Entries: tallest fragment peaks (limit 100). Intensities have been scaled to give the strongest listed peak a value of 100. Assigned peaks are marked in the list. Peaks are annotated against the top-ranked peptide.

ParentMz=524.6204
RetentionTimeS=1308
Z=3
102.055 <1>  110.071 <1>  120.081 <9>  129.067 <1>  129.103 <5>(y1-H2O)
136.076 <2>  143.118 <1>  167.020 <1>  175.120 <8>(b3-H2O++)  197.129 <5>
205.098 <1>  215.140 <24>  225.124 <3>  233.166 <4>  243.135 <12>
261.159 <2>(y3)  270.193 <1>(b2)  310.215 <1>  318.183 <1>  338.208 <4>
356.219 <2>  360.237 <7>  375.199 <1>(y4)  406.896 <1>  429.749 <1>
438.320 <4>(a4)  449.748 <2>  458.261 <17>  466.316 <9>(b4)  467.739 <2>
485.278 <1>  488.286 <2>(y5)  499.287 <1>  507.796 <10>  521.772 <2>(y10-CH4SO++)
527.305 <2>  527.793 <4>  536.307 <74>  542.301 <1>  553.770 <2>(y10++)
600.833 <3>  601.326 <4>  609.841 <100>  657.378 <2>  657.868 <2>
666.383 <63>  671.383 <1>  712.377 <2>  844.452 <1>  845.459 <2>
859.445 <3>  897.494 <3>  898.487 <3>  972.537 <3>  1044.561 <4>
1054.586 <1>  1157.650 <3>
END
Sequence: RLPVPM(+15.99)M(+15.99)NILNGGK
Confidence in the match: 90%
Elemental formula: C67H118N20O19S2
Monoisotopic mass: 1570.8324 Da
Error: +4.5 ppm
Bond coverage: 5 of 13
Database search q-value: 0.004
Protein: Enolase (eno, A0A1M6C4K1)
Residues: 142-155
Measured neutral mass: 1570.839 Da
Order not fixed by the main ion series: R1-L2, P3-V4, P5-I9, G12-K14

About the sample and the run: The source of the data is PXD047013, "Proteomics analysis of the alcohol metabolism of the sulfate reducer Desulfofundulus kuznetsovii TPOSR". organism=Desulfofundulus sp. TPOSR. Recorded for this sample: strain: TPOSR (DSM 110707); genome: GCF_011393055.1; material: cells; treatment: lactate (20 mM) as electron donor; time: mid-exponential phase. The protease here was trypsin. The spectra come from Orbitrap Exploris 480, and fragmentation was by HCD.